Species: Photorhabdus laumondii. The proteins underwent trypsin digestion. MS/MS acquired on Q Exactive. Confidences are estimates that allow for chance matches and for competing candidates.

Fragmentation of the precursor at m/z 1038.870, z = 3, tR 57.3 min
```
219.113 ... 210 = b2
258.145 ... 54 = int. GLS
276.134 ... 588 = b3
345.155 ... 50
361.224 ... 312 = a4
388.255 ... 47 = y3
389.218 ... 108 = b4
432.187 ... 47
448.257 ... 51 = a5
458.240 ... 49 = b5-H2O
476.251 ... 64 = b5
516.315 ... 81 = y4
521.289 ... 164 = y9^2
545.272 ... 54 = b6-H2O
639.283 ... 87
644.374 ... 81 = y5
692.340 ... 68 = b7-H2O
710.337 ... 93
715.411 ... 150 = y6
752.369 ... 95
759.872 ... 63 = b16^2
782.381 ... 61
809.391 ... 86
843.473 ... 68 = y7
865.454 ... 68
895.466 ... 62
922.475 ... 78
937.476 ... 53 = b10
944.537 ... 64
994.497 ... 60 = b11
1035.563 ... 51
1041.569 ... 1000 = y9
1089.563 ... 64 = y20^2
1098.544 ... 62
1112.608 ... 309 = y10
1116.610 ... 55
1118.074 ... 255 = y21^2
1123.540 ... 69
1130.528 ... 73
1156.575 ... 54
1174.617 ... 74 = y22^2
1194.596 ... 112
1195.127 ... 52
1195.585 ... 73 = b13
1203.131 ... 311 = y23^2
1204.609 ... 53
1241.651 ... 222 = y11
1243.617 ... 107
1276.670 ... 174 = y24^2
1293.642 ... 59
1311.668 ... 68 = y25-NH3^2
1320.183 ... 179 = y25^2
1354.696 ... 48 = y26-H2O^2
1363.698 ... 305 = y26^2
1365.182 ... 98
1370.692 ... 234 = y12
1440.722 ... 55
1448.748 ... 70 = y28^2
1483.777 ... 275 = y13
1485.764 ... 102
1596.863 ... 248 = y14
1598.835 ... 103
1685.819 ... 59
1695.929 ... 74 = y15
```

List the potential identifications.
FAGLSSFGLGGSNSHVILEEAPTQAQQQIK [confident, 99%]